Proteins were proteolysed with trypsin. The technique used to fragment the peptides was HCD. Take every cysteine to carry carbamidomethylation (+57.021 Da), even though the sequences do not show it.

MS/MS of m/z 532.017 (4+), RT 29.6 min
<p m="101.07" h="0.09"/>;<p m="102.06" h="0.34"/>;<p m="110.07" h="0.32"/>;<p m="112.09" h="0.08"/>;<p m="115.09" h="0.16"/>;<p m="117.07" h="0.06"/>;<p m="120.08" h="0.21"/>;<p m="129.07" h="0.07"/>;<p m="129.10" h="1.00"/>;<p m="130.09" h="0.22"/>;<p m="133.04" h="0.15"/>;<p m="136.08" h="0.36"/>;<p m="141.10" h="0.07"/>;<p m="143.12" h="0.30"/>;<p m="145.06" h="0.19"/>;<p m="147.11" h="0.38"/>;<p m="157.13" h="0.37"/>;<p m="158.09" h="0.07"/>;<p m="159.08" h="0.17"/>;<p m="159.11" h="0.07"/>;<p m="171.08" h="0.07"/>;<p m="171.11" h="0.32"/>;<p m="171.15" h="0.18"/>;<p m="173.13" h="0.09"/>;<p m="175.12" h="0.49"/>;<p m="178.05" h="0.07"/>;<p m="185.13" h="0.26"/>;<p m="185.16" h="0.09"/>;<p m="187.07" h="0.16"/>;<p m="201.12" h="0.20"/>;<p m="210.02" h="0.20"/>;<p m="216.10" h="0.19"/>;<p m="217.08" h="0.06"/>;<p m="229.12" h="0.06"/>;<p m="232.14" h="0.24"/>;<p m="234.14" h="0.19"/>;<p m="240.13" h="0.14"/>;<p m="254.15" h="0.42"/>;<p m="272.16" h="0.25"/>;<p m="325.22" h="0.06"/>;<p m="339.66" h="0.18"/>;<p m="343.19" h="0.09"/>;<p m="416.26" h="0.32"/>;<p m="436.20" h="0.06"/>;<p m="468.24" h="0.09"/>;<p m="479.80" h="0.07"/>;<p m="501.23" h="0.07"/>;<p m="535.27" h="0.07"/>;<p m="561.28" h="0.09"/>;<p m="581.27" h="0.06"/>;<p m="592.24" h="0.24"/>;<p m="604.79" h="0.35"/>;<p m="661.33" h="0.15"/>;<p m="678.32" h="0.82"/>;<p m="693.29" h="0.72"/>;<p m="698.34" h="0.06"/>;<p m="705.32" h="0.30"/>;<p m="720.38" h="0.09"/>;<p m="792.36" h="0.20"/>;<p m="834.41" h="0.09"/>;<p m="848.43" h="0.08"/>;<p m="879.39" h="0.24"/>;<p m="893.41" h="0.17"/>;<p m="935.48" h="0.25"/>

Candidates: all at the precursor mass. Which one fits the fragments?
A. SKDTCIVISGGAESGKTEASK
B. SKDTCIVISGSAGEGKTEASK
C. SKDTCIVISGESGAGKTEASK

C, namely SKDTCIVISGESGAGKTEASK. Series b and y, matched ions: 9 for A, 9 for B and 12 for C.

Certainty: secure, 99%
Peak identities: 129.10 -> y1-H2O, 147.11 -> y1, 604.79 -> y13 2+, 102.06 -> imm. E, 705.32 -> b6, 935.48 -> y10, 592.24 -> b5, 130.09 -> y1-NH3, 234.14 -> y2, 661.33 -> y14 2+, 133.04 -> imm. C(cam), 720.38 -> y7, 468.24 -> y10 2+, 561.28 -> y12 2+, 848.43 -> y9, 535.27 -> y5
Likely co-fragmented peptide: VATNPSFDGR/2 at m/z 532.26, with 171.11 -> b2, 175.12 -> y1, 232.14 -> y2, 581.27 -> y5, 678.32 -> y6, 792.36 -> y7, 893.41 -> y8